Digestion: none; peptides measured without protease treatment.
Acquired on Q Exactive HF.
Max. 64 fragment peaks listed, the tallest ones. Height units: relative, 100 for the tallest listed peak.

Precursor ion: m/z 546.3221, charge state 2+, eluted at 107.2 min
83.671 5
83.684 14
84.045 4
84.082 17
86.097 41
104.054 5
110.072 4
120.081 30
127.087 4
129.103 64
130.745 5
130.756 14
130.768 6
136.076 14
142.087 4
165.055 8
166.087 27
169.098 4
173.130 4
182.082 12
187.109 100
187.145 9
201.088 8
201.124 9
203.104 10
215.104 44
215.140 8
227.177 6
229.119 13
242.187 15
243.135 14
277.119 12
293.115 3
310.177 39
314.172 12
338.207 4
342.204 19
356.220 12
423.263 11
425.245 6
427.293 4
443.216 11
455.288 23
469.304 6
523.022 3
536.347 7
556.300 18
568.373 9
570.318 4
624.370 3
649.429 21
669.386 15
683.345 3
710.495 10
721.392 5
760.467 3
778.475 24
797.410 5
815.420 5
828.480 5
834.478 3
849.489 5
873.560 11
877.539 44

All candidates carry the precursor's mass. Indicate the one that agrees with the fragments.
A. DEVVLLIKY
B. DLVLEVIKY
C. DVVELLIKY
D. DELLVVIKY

C fits best. In terms of matched b and y ions, the counts are 8 for A, 6 for B, 12 for C and 5 for D.

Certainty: very high, 99%
Matched peaks:
84.045: imm(E-H2O)
84.082: imm(K-NH3)
86.097: imm(L/I)
136.076: imm(Y)
182.082: y_1
187.109: a_2
201.124: internal VE-CO
215.104: b_2
215.140: internal EL-CO
227.177: internal LL
229.119: internal VE
242.187: internal IK
243.135: internal EL
310.177: y_2
314.172: b_3
338.207: internal ELL-H2O
342.204: internal VEL
356.220: internal ELL
423.263: y_3
443.216: b_4
455.288: internal VELL
469.304: internal ELLI
536.347: y_4
556.300: b_5
649.429: y_5
669.386: b_6
760.467: y_6-H2O
778.475: y_6
877.539: y_7